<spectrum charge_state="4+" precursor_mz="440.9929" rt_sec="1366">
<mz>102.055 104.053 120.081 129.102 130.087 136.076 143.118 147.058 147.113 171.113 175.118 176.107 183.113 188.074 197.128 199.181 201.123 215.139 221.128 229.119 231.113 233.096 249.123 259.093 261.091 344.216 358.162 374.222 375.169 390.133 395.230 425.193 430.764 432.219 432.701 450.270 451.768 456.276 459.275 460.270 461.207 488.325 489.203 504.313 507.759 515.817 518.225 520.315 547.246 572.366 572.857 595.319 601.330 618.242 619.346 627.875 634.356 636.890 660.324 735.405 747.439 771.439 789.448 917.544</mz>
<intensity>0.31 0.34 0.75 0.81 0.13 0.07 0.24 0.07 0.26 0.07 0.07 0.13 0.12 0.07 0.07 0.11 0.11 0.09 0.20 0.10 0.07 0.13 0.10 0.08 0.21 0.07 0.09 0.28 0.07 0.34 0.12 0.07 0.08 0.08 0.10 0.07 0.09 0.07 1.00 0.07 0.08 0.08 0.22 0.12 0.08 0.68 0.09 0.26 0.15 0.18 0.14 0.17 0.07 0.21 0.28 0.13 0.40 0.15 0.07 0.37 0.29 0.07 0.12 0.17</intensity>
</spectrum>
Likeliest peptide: no confident match
Neutral mass: 1759.942 Da

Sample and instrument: Origin (species): Akkermansia muciniphila ATCC BAA-835. Experimental condition: strain: MucT (ATCC BAA-835); material: cells; medium: basal medium; treatment: vehicle control; time: 21 h. Proteins were subjected to digestion with trypsin. Data were collected with HCD fragmentation on Orbitrap Exploris 480.